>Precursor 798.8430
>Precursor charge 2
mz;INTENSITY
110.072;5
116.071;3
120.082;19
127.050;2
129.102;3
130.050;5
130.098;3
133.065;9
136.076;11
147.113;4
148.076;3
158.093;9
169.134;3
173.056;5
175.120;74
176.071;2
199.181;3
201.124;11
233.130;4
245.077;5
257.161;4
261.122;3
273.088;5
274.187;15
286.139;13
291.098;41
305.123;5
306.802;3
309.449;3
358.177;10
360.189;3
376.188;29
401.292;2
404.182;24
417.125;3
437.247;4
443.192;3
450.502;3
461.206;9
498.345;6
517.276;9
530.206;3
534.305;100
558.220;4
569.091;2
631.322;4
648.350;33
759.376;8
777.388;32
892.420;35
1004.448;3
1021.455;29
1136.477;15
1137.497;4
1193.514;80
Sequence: [+27.9949]-FDIGDEDENPYVR
ID confidence: highly likely, 85%
Competing matches: none close
Chemical formula: C69H97N17O27
Calculated mass: 1595.6740 Da
Precursor error: -1.6 ppm
Matched intensity: 87%
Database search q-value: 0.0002
Source protein: DJ-1/PfpI domain-containing protein (SMACR_00892, A0A8S8ZPG9)
Location: 189-201
Species: Sordaria macrospora
Marked peaks:
imm(F) 120.08
imm(Y) 136.08
a1 148.08
y1-NH3 158.09
int. GD 173.06
y1 175.12
b1 176.07
int. PY-CO 233.13
int. DE 245.08
y2-NH3 257.16
int. PY 261.12
b2-H2O 273.09
y2 274.19
int. DIG 286.14
b2 291.10
a3 376.19
b3 404.18
int. GDED 417.13
y3 437.25
b4-H2O 443.19
b4 461.21
y4-NH3 517.28
y4 534.31
b5-H2O 558.22
y5-NH3 631.32
y5 648.35
y6-H2O 759.38
y6 777.39
y7 892.42
y8-NH3 1004.45
y8 1021.46
y9 1136.48
y10 1193.51

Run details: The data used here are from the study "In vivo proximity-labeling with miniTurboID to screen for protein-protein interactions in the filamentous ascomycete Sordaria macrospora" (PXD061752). The biological source of the sample is Sordaria macrospora. Conditions of this sample: material: mycelium, biotin affinity-enriched proteins; medium: Biomalt maize medium. Proteins were subjected to digestion with trypsin. Note that the instrument was Q Exactive HF. Multiply charged fragments may be listed at their singly charged m/z, since the data were charge-deconvoluted.